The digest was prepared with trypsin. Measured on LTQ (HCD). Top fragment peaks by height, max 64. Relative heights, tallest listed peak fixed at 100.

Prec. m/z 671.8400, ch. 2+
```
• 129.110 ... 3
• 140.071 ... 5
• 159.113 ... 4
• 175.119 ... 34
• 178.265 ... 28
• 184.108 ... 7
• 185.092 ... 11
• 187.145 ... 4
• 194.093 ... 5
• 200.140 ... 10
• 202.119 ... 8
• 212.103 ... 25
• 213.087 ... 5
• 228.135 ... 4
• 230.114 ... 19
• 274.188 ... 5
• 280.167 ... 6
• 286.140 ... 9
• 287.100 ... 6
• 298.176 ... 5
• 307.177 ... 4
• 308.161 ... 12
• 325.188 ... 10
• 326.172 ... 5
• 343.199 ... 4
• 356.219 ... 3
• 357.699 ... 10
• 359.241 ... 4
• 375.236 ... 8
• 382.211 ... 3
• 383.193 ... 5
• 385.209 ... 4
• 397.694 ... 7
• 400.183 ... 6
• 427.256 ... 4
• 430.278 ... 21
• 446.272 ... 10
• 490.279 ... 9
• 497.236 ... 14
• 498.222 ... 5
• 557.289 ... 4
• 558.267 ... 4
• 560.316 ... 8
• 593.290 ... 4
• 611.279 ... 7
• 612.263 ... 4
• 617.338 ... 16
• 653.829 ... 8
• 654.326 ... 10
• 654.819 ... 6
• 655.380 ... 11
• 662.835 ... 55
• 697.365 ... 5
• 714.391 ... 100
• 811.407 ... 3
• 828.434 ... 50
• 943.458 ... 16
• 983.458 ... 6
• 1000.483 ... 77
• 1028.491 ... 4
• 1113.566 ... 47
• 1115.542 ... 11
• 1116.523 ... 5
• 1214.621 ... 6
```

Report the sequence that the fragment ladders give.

The neutral mass of the precursor (m/z 671.8400, 2+) is 1341.665 Da.

For the y series, read from the C-terminus and start from water plus a proton (19.018):
y1 175.119: +156.101 = R
y2 274.188: +99.069 = V
y3 375.236: +101.048 = T
y4 446.272: +71.036 = A
y5 560.316: +114.044 = N
y6 617.338: +57.022 = G
y7 714.391: +97.053 = P
y8 828.434: +114.043 = N
y9 943.458: +115.024 = D
y10 1000.483: +57.025 = G
y11 1113.566: +113.083 = L/I
y12 1214.621: +101.055 = T
Spacing between the final y ion and MH+: 128.05 = Q

b-ion series, N-terminus onward, starting at 1.007 (a proton):
b2 230.114: +229.107 = perhaps Q + T (order unknown)
b3 343.199: +113.085 = L/I

Sequence matched: QTIGDNPGNATVR (theoretical mass 1341.664 Da). Telling L from I takes more than these masses.

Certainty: firm, 99%
Peaks accounted for: 175.119: y1 +R | 274.188: y2 +V | 375.236: y3 +T | 446.272: y4 +A | 560.316: y5 +N | 617.338: y6 +G | 714.391: y7 +P | 357.699: y7++ | 828.434: y8 +N | 943.458: y9 +D | 1000.483: y10 +G | 1113.566: y11 +I | 557.289: y11++ | 1214.621: y12 +T | 230.114: b2 +QT | 343.199: b3 +I | 697.365: y7-NH3 | 811.407: y8-NH3 | 983.458: y10-NH3 | 212.103: b2-H2O | 213.087: b2-NH3 | 325.188: b3-H2O | 326.172: b3-NH3 | 382.211: b4-H2O | 383.193: b4-NH3 | 497.236: b5-H2O | 498.222: b5-NH3 | 611.279: b6-H2O | 612.263: b6-NH3 | 202.119: a2 | 662.835: precursor-H2O++ | 286.140: int(IGD) | 287.100: int(GDN) | 400.183: int(IGDN)